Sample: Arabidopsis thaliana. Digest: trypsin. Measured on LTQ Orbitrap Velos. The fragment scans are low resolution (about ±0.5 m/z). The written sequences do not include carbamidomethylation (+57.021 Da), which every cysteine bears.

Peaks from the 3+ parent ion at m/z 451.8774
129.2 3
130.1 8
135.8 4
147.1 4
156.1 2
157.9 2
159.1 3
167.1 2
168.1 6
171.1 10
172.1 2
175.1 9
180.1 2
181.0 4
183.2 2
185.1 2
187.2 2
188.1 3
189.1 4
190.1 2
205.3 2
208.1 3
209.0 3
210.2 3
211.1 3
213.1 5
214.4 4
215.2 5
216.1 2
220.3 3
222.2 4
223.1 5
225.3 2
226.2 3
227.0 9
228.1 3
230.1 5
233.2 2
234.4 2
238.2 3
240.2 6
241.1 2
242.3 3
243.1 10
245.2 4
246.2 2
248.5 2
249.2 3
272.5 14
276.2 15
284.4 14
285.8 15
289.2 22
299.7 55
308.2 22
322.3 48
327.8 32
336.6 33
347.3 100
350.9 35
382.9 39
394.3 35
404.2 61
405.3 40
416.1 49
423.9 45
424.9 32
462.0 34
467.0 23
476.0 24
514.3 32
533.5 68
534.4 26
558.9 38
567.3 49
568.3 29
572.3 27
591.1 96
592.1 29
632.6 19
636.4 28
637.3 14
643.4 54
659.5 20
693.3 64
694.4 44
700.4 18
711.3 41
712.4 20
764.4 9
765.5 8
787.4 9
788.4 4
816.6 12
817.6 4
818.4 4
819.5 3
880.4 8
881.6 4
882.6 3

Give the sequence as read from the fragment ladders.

Neutral mass 1352.610 Da (precursor m/z 451.8774, 3+).

The y-ion series, read from the C-terminus, with a start of 19.018 (water plus a proton):
y1 175.1: +156.1 = R
y2 289.2: +114.1 = N
y3 404.2: +115.0 = D
y4 567.3: +163.1 = Y
y6 711.3: +144.0 = possibly G + S (order not shown)
Step from the last y ion to MH+: 642.3 = a gap (residues unknown)

b fragments, read from the N-terminus, starting with one proton (1.007):
b ion 572.3: +571.3 = a gap (residues unknown)
b ion 643.4: +71.1 = A
b ion 700.4: +57.0 = G
b ion 787.4: +87.0 = S

That gives <gap 571.3>AGSYDNR; these steps do not settle the rest.

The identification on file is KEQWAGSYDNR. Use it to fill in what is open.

KEQW weighs 571.275, for the gap of 571.3.
Peptide mass: 1352.611 Da (calculated).

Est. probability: 0.99
Annotation: 159.1 Imm-W, 175.1 y1, 230.1 a2, 240.2 b2-H2O, 284.4 y4++, 289.2 y2, 322.3 b5++, 327.8 y5++, 350.9 b6++, 394.3 b7++, 404.2 y3, 467.0 b8-H2O++, 476.0 b8++ or y8-H2O++, 533.5 b9++, 567.3 y4, 572.3 b4, 643.4 b5, 700.4 b6, 711.3 y6, 712.4 y6 iso1, 787.4 b7, 788.4 b7 iso1